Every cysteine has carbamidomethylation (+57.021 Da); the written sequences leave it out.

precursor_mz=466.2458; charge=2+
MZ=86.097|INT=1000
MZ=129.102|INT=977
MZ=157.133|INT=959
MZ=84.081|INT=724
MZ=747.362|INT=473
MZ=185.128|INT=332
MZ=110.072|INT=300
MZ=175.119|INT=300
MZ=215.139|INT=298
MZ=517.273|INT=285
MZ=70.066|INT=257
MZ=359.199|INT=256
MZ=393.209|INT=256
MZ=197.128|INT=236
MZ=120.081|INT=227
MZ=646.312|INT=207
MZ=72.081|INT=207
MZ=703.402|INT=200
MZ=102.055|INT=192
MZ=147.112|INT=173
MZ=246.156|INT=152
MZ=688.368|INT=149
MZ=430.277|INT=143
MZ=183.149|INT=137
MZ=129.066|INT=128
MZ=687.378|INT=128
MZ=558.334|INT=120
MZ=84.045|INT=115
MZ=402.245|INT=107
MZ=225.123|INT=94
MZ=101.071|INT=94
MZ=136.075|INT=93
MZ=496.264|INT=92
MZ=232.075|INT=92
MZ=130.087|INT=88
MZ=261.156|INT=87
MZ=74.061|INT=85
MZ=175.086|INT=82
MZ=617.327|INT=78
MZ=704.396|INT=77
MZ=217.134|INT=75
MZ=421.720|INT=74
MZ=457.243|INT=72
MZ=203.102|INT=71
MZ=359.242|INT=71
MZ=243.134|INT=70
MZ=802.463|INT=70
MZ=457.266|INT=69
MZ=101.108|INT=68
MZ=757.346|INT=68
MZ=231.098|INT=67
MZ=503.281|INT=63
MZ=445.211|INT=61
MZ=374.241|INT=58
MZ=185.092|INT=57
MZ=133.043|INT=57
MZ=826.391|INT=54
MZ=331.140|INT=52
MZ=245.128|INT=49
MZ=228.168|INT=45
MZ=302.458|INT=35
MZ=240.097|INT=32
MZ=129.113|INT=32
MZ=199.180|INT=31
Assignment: ALTEDNLR
Posterior probability: 98%
Modified residues: none
Molecular formula: C38H66N12O15
Mass error: -0.0 ppm
Matched intensity: 37%
Bond coverage: 5 of 7
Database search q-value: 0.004
From protein: Signal transducer and activator of transcription (100121885, A0A7M7QWY5)
Position in protein: 531-538
Observed mass: 930.477 Da
Residues whose order the peaks leave open: A1-L2, N6-L7
Annotated peaks:
MZ=86.097|INT=1000 immonium L/I
MZ=129.102|INT=977 ?
MZ=157.133|INT=959 a2+
MZ=84.081|INT=724 ?
MZ=747.362|INT=473 y6+
MZ=185.128|INT=332 b2+
MZ=110.072|INT=300 ?
MZ=175.119|INT=300 y1+
MZ=215.139|INT=298 ?
MZ=517.273|INT=285 y4+
MZ=70.066|INT=257 ?
MZ=359.199|INT=256 ?
MZ=393.209|INT=256 ?
MZ=197.128|INT=236 ?
MZ=120.081|INT=227 ?
MZ=646.312|INT=207 y5+
MZ=72.081|INT=207 ?
MZ=703.402|INT=200 ?
MZ=102.055|INT=192 immonium E
MZ=147.112|INT=173 ?
MZ=246.156|INT=152 ?
MZ=688.368|INT=149 ?
MZ=430.277|INT=143 ?
MZ=183.149|INT=137 ?
MZ=129.066|INT=128 ?
MZ=687.378|INT=128 ?
MZ=558.334|INT=120 ?
MZ=84.045|INT=115 immonium E-H2O
MZ=402.245|INT=107 y3+
MZ=225.123|INT=94 ?
MZ=101.071|INT=94 ?
MZ=136.075|INT=93 ?
MZ=496.264|INT=92 ?
MZ=232.075|INT=92 ?
MZ=130.087|INT=88 ?
MZ=261.156|INT=87 ?
MZ=74.061|INT=85 immonium T
MZ=175.086|INT=82 ?
MZ=617.327|INT=78 ?
MZ=704.396|INT=77 ?
MZ=217.134|INT=75 ?
MZ=421.720|INT=74 y7-H2O++
MZ=457.243|INT=72 precursor-H2O++
MZ=203.102|INT=71 ?
MZ=359.242|INT=71 ?
MZ=243.134|INT=70 ?
MZ=802.463|INT=70 ?
MZ=457.266|INT=69 ?
MZ=101.108|INT=68 ?
MZ=757.346|INT=68 ?
MZ=231.098|INT=67 ?
MZ=503.281|INT=63 ?
MZ=445.211|INT=61 ?
MZ=374.241|INT=58 ?
MZ=185.092|INT=57 ?
MZ=133.043|INT=57 ?
MZ=826.391|INT=54 ?
MZ=331.140|INT=52 ?
MZ=245.128|INT=49 ?
MZ=228.168|INT=45 ?
MZ=302.458|INT=35 ?
MZ=240.097|INT=32 ?
MZ=129.113|INT=32 immonium R
MZ=199.180|INT=31 ?
Probably co-isolated: KVSLELGGK, 2+, precursor 465.78. Ions: 147.112 [y1+] | 228.168 [b2+] | 261.156 [y3+] | 374.241 [y4+] | 503.281 [y5+] | 703.402 [y7+] | 802.463 [y8+]

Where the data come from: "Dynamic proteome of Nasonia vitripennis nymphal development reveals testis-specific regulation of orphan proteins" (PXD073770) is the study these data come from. Organism: Nasonia vitripennis. Protease used: trypsin. The measurements were made on Q Exactive HF.